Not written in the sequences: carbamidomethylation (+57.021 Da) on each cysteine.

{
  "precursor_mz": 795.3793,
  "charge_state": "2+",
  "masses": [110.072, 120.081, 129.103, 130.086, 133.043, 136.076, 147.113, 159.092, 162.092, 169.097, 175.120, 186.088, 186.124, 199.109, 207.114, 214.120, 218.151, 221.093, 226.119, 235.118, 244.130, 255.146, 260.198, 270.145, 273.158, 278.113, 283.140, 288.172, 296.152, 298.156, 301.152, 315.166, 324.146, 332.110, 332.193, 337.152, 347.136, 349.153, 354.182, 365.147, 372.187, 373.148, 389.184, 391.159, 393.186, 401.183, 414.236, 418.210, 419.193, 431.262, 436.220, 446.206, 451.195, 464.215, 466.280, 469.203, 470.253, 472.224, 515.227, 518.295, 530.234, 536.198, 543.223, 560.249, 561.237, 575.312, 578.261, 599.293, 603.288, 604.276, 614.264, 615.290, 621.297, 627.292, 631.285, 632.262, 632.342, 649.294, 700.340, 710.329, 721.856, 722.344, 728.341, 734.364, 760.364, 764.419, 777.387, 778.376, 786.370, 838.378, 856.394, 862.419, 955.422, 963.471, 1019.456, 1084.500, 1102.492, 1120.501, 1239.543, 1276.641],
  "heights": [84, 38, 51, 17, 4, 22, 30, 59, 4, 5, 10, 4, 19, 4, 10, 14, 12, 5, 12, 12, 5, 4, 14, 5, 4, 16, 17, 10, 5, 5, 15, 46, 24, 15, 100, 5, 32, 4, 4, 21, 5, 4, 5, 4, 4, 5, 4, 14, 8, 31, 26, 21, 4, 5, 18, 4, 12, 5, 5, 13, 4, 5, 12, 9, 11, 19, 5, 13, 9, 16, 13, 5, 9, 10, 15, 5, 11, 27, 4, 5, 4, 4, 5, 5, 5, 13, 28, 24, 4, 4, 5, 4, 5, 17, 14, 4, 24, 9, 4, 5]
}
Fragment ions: 147.113 y1 | 470.253 y3 | 734.364 y5 | 862.419 y6 | 963.471 y7 | 599.293 y9(2+) | 721.856 y12(2+) | 627.292 b6 | 728.341 b7 | 856.394 b8 | 1019.456 b9 | 1120.501 b10 | 129.103 y1-18 | 130.086 y1-17 | 472.224 b5-18 | 710.329 b7-18 | 838.378 b8-18 | 1102.492 b10-18 | 1239.543 b11-18 | 207.114 a2 | 700.340 a7 | 786.370 precursor-18(2+) | 393.186 int. TGPH | 530.234 int. HTQY | 110.072 immonium H | 120.081 immonium F | 136.076 immonium Y | 159.092 immonium W
Candidates, best first:
1) FSTGPHTQYTHWK 0.99
Mods: none
Share of listed intensity explained: 34%
Bonds covered: 8 of 12
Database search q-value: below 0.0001
From protein: Protein arginine N-methyltransferase 1 (prm-1, Q7SD47)

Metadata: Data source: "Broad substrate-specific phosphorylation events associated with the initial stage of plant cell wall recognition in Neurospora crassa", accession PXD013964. Sample organism: Neurospora crassa. Conditions of this sample: strain: FGSC 2489; genotype: wild type; medium: Vogel's salts, pre-grown on 2% sucrose; treatment: D-galacturonic acid + L-rhamnose; dose: 1 mM each; time: 2 minute. Cleavage enzyme: trypsin. Mass spectrometer: Q Exactive.